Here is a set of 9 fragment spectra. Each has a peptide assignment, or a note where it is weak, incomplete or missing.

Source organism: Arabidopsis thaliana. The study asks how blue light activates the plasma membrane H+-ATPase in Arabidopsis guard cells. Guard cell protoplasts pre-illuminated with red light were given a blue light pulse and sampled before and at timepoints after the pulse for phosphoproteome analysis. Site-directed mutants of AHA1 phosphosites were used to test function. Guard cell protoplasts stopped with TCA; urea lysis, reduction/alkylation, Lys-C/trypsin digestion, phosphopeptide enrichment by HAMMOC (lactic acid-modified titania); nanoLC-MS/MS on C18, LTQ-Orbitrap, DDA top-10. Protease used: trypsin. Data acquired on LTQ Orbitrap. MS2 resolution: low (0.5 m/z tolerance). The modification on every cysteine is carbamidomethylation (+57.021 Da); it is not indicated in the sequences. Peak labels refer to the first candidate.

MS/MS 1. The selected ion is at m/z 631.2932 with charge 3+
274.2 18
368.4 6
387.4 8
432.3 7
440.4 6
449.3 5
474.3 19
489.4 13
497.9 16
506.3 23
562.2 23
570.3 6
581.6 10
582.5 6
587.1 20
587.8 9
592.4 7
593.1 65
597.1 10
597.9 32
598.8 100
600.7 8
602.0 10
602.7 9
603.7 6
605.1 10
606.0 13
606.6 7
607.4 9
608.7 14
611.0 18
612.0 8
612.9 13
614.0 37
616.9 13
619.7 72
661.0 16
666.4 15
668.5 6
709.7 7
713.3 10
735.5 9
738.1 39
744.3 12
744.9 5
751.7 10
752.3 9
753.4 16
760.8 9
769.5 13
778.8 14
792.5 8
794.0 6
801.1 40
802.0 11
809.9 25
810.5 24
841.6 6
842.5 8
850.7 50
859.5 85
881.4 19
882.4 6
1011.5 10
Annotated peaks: 274.2 y2; 387.4 y3; 474.3 y4; 769.5 y6; 449.3 y7^2+; 1011.5 y8; 506.3 y8^2+; 570.3 y9^2+; 614.0 y10^2+; 666.4 b6; 753.4 b7; 881.4 b8; 562.2 b10^2+; 709.7 b12^2+; 809.9 b14^2+; 859.5 b15^2+; 752.3 y6-NH3; 735.5 b7-H2O; 432.3 b8-H2O^2+; 489.4 b9-H2O^2+; 597.1 b11-H3PO4^2+; 661.0 b12-H3PO4^2+; 760.8 b14-H3PO4^2+; 801.1 b14-H2O^2+; 598.8 precursor-H3PO4^3+; 882.4 b8 13C
Possible identities:
  HLEASQSQNQS(ph)QSIVR: secure, 98%
Modifications: phosphorylation on S11; Precursor mass error: -0.4 ppm

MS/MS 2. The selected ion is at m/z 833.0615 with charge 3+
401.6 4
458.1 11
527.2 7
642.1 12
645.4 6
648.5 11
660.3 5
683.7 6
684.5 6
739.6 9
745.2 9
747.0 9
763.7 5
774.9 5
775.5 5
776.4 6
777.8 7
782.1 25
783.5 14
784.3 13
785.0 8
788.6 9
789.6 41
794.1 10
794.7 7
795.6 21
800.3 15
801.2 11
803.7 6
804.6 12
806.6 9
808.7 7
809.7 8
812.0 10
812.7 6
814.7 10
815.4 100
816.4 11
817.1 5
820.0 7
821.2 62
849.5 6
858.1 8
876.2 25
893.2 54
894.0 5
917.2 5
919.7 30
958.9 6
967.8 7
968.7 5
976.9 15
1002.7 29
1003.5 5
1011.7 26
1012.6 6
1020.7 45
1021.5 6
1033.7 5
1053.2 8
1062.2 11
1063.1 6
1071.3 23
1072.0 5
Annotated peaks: 645.4 y6; 648.5 y12^2+; 782.1 y15^2+; 876.2 y17^2+; 919.7 y18^2+; 1020.7 y20^2+; 1071.3 y21^2+; 795.6 y23^3+; 458.1 b4; 660.3 b6; 776.4 y16-H3PO4^2+; 1011.7 y20-H2O^2+; 527.2 b5-H2O; 976.9 y19^2+ or b20-H3PO4^2+
Possible identities:
  (ac)-ADQTSDSTSPVAPLSVSS(ph)PTATKK: favoured, 70%
  (ac)-ADQTSDSTSPVAPLSVS(ph)SPTATKK: outside chance, 15%
  (ac)-ADQTSDSTSPVAPLS(ph)VSSPTATKK: outside chance, 10%

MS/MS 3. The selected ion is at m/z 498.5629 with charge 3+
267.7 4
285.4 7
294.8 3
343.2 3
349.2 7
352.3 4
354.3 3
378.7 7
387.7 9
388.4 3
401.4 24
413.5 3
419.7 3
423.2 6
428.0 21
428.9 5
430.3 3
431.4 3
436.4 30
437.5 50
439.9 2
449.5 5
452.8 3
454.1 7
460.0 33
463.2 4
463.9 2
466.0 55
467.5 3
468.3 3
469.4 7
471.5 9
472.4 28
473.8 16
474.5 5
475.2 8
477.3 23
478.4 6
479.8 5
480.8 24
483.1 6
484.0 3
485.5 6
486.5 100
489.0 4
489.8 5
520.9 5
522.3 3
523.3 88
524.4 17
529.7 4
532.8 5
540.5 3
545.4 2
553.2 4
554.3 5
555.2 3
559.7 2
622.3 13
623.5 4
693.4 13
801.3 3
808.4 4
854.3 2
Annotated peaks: 349.2 y3; 436.4 y4; 523.3 y5; 622.3 y6; 693.4 y7; 808.4 y8; 801.3 b6; 401.4 b6^2+; 486.5 b8^2+; 354.3 b3-H3PO4; 294.8 b5-H3PO4^2+; 352.3 b6-H3PO4^2+; 387.7 b7-H3PO4^2+; 437.5 b8-H3PO4^2+; 477.3 b8-H2O^2+; 480.8 b9-H3PO4^2+; 428.0 b7-H2O^2+ or b7-NH3^2+; 466.0 precursor-H3PO4^3+; 623.5 y6 13C
Possible identities:
  RKS(ph)FSDAVSSSSR: favoured, 70%
  RKSFS(ph)DAVSSSSR: outside chance, 30%

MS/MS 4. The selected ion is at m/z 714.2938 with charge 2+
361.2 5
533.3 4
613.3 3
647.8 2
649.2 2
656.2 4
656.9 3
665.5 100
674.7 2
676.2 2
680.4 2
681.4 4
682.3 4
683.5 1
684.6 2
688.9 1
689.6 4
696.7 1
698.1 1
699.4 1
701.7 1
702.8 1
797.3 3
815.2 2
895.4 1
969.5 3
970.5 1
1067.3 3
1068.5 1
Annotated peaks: 361.2 y3; 533.3 y5; 613.3 b5; 895.4 b7; 1067.3 b9; 682.3 b6-H3PO4; 969.5 b9-H3PO4; 665.5 precursor-H3PO4^2+; 970.5 b9-H3PO4 13C; 1068.5 b9 13C
Possible identities:
  RIEVDS(ph)DGDGER: probable, 90%
Modifications: phosphorylation on S6; Precursor mass error: +0.3 ppm

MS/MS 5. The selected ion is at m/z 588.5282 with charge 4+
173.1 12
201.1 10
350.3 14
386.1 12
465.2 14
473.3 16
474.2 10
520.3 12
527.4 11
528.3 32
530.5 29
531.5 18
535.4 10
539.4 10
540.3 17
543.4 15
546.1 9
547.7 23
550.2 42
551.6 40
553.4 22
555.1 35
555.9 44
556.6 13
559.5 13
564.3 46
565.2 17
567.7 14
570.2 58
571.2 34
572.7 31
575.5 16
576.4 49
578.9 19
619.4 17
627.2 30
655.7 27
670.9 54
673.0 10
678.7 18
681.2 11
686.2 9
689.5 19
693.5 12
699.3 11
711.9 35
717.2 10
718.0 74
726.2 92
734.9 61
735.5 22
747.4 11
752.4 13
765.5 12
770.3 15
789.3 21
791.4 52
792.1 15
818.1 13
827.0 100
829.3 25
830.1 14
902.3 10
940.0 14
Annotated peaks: 765.5 y7; 670.9 y12^2+; 734.9 y13^2+; 791.4 y14^2+; 528.3 y14^3+; 827.0 y15^2+; 551.6 y15^3+; 940.0 y17^2+; 718.0 y20^3+; 201.1 b2; 386.1 b4; 473.3 b5; 570.2 b6; 699.3 b7; 770.3 b8; 550.2 b11^2+; 747.4 y7-H2O; 681.2 b7-H2O; 752.4 b8-H2O; 173.1 a2; 627.2 y11^2+ or y17^3+; 564.3 precursor-H3PO4^4+
Possible identities:
  TVANSPEALQSPHSS(ph)ESAFALK: outside chance, 35%
  TVANSPEALQSPHS(ph)SESAFALK: outside chance, 35%
  TVANSPEALQSPHSSES(ph)AFALK: outside chance, 15%
  TVANSPEALQS(ph)PHSSESAFALK: outside chance, 10%

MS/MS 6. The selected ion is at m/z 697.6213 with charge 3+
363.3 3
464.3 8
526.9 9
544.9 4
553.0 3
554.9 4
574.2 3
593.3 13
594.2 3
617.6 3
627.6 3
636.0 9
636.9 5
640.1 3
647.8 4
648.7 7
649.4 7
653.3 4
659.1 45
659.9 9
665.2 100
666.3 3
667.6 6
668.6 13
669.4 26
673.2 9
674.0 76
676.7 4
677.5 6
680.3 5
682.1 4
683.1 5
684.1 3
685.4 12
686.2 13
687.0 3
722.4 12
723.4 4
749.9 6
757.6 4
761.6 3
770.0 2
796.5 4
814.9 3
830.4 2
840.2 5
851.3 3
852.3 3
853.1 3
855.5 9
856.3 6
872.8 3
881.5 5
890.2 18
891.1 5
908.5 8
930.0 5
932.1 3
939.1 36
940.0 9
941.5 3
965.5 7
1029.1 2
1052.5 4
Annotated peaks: 363.3 y3; 464.3 y4; 593.3 y5; 722.4 y6; 908.5 y8; 965.5 y9; 1052.5 y10; 526.9 y10^2+; 770.0 y14^2+; 855.5 y16^2+; 939.1 y17^2+; 796.5 b7; 685.4 b13^2+; 749.9 b14^2+; 890.2 y17-H3PO4^2+; 941.5 b9-H3PO4; 665.2 precursor-H3PO4^3+; 594.2 y5 13C; 723.4 y6 13C
Possible identities:
  TLS(ph)GNDKDQSGGEEETTSR: probable, 95%
Modifications: phosphorylation on S3; Precursor mass error: -0.8 ppm

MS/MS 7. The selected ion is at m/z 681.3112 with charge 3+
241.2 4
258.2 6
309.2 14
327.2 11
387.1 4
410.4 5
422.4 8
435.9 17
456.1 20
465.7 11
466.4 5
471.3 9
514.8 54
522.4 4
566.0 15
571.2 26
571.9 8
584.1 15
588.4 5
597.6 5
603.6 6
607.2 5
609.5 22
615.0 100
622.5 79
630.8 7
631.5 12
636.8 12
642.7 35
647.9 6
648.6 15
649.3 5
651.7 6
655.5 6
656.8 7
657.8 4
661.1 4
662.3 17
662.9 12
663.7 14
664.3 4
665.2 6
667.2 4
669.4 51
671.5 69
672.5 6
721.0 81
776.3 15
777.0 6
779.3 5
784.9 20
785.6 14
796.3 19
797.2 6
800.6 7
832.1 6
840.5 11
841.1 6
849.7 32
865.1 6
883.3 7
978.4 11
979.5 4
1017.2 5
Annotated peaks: 435.9 y6^2+; 471.3 y7^2+; 514.8 y8^2+; 571.2 y9^2+; 615.0 y10^2+; 671.5 y11^2+; 721.0 y12^2+; 784.9 y13^2+; 849.7 y14^2+; 609.5 y15^3+; 422.4 y7-H3PO4^2+; 465.7 y8-H3PO4^2+; 522.4 y9-H3PO4^2+; 566.0 y10-H3PO4^2+; 622.5 y11-H3PO4^2+; 800.6 y14-H3PO4^2+; 840.5 y14-H2O^2+; 327.2 b3-H2O; 456.1 b4-H2O; 584.1 b5-H2O; 796.3 b7-H2O; 797.2 b7-H2O 13C
Possible identities:
  ESQEQVLSLSAS(ph)QREDR: probable, 90%
  ESQEQVLSLS(ph)ASQREDR: outside chance, 10%
Modifications: phosphorylation on S12; Precursor mass error: +0.2 ppm

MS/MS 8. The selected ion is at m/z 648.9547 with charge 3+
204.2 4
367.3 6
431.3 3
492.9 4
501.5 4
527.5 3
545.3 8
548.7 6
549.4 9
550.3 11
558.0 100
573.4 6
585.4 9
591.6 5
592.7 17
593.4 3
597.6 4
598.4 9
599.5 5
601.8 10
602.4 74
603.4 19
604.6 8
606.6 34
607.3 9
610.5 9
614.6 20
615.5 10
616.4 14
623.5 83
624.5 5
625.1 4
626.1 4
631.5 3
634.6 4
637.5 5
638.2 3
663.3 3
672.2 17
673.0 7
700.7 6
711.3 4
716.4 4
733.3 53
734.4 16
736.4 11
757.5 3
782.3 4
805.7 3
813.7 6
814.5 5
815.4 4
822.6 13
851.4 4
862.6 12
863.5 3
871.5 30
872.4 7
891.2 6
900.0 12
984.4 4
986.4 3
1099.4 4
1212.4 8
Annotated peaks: 204.2 y2; 431.3 y4; 545.3 y5; 602.4 y6; 733.3 y7; 367.3 y7^2+; 625.1 b5; 984.4 b8; 492.9 b8^2+; 1099.4 b9; 550.3 b9^2+; 1212.4 b10; 606.6 b10^2+; 672.2 b11^2+; 700.7 b12^2+; 871.5 b15^2+; 585.4 y6-NH3; 716.4 y7-NH3; 501.5 b9-H3PO4^2+; 558.0 b10-H3PO4^2+; 623.5 b11-H3PO4^2+; 822.6 b15-H3PO4^2+; 862.6 b15-H2O^2+; 900.0 b16^2+ or y16-H2O^2+; 616.4 precursor-H3PO4^3+; 603.4 y6 13C; 734.4 y7 13C
Possible identities:
  KQNSS(ph)PFDDLMGNNLGK: favoured, 70%
  KQNS(ph)SPFDDLMGNNLGK: outside chance, 25%

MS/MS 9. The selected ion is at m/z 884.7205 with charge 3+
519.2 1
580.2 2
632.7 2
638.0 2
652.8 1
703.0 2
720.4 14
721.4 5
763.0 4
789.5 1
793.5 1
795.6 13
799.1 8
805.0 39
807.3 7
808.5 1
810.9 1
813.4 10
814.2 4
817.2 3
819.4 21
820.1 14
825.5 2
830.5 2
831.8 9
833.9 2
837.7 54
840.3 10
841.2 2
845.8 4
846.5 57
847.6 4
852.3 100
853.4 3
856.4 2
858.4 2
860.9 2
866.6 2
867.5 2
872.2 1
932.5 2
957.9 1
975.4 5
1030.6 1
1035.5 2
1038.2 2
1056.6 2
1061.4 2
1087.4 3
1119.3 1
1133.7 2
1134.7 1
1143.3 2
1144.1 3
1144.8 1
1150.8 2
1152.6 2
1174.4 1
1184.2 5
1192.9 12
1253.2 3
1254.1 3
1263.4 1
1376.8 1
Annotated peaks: 720.4 y6; 807.3 y7; 1035.5 y9; 1087.4 y19^2+; 1192.9 y21^2+; 795.6 y21^3+; 1038.2 y19-H3PO4^2+; 852.3 precursor-H3PO4^3+; 721.4 y6 13C; 808.5 y7 13C
Possible identities:
  TS(ph)PNGS(ph)SENIEILDDLSPPHLEK: uncertain, 55%
  TS(ph)PNGSS(ph)ENIEILDDLSPPHLEK: outside chance, 30%
  T(ph)S(ph)PNGSSENIEILDDLSPPHLEK: outside chance, 5%